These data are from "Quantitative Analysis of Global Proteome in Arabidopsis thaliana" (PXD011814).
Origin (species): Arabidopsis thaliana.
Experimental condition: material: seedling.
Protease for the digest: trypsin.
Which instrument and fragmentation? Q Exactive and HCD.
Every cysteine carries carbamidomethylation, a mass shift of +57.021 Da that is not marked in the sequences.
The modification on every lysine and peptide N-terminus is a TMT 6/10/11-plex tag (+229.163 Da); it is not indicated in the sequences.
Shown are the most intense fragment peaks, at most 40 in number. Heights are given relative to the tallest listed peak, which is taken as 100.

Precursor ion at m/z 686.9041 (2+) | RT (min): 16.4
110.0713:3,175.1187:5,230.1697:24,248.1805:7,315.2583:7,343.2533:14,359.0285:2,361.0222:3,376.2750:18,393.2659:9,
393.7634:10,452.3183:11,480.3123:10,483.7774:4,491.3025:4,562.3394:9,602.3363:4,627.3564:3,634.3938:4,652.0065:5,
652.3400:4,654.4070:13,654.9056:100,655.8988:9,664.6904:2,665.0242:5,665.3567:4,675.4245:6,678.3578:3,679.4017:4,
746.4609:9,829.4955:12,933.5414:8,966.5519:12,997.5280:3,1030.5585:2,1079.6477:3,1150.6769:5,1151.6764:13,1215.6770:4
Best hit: LHM[Oxidation]AIADK (confidence 0.99)
Elemental formula: C55[13C]8H107N13[15N]2O16S
Intensity explained: 67%
Order taken from the database: none
Ion assignments:
H immonium: 110.0713
tag ion: 230.1697
a1: 315.2583
b1: 343.2533
y1: 376.2750
a2: 452.3183
b2: 480.3123
y2: 491.3025
y3: 562.3394
precursor-CH4SO²⁺: 654.9056
y4: 675.4245
y5: 746.4609
y6-CH4SO: 829.4955
b7-CH4SO: 933.5414
y7-CH4SO: 966.5519
b7: 997.5280
y7: 1030.5585